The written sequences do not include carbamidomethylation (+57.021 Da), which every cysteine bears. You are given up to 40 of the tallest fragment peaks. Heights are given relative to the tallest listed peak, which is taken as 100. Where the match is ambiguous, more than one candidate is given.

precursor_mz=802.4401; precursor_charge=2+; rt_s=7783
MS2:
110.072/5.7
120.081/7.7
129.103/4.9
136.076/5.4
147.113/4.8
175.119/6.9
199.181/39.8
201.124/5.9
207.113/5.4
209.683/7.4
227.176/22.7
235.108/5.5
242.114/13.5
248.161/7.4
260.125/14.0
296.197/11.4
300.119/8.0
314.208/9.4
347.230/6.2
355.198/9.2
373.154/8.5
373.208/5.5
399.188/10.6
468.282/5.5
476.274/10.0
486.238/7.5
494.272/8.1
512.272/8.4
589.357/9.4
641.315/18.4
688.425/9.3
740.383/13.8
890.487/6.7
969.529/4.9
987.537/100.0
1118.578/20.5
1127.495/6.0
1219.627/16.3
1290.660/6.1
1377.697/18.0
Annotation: 987.537 [y9], 199.181 [a2], 227.176 [b2], 1118.578 [y10], 641.315 [int PSDVLE], 1377.697 [y13], 1219.627 [y11], 260.125 [int SAT], 242.114 [int SAT-18], 296.197 [b3-18], 399.188 [int PSDV], 476.274 [y4], 589.357 [y5], 314.208 [b3], 688.425 [y6], 512.272 [int PSDVL], 494.272 [y9^2], 300.119 [int PSD], 248.161 [y2], 890.487 [y8], 347.230 [y3], 1290.660 [y12], 201.124 [int LS], 373.208 [int LSAT], 468.282 [b5-18], 969.529 [y9-18], 129.103 [y1-18], 147.113 [y1]
Likeliest peptide: LLSATMPSDVLEVTK (prob. 0.99)
Modifications: none; Source protein: Eukaryotic initiation factor 4A-I (EIF4A1, P60842); Protein positions: 211-225; Taxon: Homo sapiens; Order taken from the database: S8-D9

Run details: The origin of the sample is Homo sapiens. The sample: material: stimulated saliva; extract: LysC and trypsin digest; method: nano-LC C18 reversed phase, Q Exactive HF, top12 DDA HCD. Fragmentation mode: HCD.